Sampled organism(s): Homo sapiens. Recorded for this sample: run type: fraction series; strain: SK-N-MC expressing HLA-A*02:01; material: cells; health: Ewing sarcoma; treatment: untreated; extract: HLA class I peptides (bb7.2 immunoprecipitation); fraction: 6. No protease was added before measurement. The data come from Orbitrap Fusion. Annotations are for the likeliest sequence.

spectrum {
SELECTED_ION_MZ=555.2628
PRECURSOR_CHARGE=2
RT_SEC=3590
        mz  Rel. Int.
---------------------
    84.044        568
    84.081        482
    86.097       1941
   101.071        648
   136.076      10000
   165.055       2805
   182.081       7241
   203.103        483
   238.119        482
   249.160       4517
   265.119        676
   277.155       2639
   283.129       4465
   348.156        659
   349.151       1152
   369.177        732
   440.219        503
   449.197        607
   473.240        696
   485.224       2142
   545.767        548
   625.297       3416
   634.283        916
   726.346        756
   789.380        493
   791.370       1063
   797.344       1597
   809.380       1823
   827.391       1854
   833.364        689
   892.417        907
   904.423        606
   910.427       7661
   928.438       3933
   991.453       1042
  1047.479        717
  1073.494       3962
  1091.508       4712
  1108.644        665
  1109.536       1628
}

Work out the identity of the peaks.
Imm-Y 136.08, b(8)-H2O+ 910.43, y(1)+ 182.08, a(2)+ 249.16, y(2)+ 283.13, b(8)+ 928.44, b(5)+ 625.30, b(2)+ 277.16, y(4)+ 485.22, Imm-L/I 86.10, b(7)+ 827.39, b(7)-H2O+ 809.38, int. YGQ 349.15, b(6)+ 726.35, y(7)+ 833.36, y(2)-H2O+ 265.12, Imm-Q 101.07, Imm-Q-NH3 84.04, b(3)+ 440.22, int. TT 203.10

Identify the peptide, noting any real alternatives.
YLYGQTTTY (confident)